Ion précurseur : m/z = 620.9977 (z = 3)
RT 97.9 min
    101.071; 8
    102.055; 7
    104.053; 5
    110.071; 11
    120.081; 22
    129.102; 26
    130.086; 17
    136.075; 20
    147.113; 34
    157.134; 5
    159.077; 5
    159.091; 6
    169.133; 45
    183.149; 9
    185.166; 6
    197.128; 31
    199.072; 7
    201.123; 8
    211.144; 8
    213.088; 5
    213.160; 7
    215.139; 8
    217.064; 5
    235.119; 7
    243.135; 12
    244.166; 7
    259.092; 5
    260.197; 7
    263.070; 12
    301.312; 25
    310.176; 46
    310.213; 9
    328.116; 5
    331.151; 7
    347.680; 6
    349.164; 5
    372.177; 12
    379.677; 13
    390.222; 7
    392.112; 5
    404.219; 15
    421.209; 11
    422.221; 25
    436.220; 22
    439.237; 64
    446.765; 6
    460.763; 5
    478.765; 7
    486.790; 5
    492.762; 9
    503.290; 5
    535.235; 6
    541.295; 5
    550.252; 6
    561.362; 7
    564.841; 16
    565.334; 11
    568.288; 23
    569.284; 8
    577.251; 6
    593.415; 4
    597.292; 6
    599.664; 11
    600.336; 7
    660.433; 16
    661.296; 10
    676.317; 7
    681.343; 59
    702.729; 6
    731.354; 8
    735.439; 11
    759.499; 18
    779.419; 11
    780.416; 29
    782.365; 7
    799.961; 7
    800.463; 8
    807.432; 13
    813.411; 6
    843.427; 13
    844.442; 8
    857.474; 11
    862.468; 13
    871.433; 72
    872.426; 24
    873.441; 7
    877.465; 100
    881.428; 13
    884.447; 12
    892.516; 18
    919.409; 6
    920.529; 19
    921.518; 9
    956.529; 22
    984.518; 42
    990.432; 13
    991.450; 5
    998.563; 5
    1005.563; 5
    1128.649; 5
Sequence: M(+15.99)DELRPLIPVLEEYK
Chance of being right: 0.99
Formula: C84H137N19O26S
Calculated monoisotopic mass: 1859.9703 Da
Share of listed intensity explained: 61%
Cleavages seen: 11 of 14
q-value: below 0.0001
Protein: Noelin (Olfm1, O88998)
Protein positions: 158-172
Precursor neutral mass: 1859.971 Da
Residues the ladder does not order: L4-R5, L11-E13
Ion assignments:
imm E	102.055
imm M	104.053
y(1)-H2O	129.102
y(1)-NH3	130.086
imm Y	136.075
y(1)	147.113
internal PV-CO	169.133
internal PL-CO	183.149
internal VL-CO	185.166
internal PV	197.128
b(2)-CH4SO	199.072
internal PL	211.144
internal VL	213.160
internal EL-CO	215.139
internal EL	243.135
internal EE	259.092
b(2)	263.070
y(2)	310.176
internal IPV	310.213
b(3)-CH4SO	328.116
b(5)^2	331.151
internal LEE	372.177
b(6)^2	379.677
b(3)	392.112
y(3)-H2O	421.209
b(7)^2	436.220
y(7)^2	439.237
b(8)^2	492.762
y(4)-H2O	550.252
p-CH4SO^3	599.664
b(5)	661.296
y(5)	681.343
y(12)^2	735.439
y(6)	780.416
y(13)^2	799.961
y(13)^2 13C	800.463
b(7)-CH4SO	807.432
y(14)^2	857.474
b(7)	871.433
y(7)	877.465
a(8)	956.529
b(8)	984.518
Likely also present: GAMLTHGNVVADFSGFLK/3 at m/z 621.98, with y(2) 260.197, b(8) 782.365, y(7) 813.411, b(9) 881.428, y(8) 884.447

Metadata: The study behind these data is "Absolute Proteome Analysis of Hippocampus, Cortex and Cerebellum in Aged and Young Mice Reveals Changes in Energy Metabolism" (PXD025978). Sample from Mus musculus. Experimental condition: strain: C57BL/10J; extract: SDS lysate, MED FASP LysC and trypsin digest. enzyme=trypsin. Spectra were recorded on Q Exactive HF using HCD fragmentation.